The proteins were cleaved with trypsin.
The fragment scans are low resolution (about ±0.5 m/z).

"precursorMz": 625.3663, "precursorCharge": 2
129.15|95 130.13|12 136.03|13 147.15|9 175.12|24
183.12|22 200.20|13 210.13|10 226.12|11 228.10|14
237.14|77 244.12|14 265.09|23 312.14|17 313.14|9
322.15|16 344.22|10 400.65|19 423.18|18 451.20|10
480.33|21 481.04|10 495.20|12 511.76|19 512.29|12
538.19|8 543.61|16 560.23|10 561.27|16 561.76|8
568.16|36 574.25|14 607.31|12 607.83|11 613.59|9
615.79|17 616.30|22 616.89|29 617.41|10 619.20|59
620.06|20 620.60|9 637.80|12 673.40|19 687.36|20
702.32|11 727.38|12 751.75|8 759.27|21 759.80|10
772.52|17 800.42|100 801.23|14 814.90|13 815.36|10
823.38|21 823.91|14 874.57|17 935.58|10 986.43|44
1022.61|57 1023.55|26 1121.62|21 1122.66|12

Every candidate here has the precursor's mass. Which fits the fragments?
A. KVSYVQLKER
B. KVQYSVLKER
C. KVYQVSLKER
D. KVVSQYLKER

Result: A, KVSYVQLKER. The number of matched b and y ions is 10 for A, 7 for B, 7 for C and 7 for D.

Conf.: very strong, 99%
Fragment assignments:
ion	m/z
b7-H2O+	800.42
y8+	1022.61
y8+ M+1	1023.55
y1+	175.12
precursor-H2O++	616.30
y9+	1121.62
b6-H2O+	687.36
y8++	511.76
y5+	673.40
y6+	772.52
b7-H2O+ M+1	801.23
b2+	228.10
a2+	200.20
Y immonium	136.03
y9+ M+1	1122.66
y7+	935.58
b2-H2O+	210.13
b5-NH3+	560.23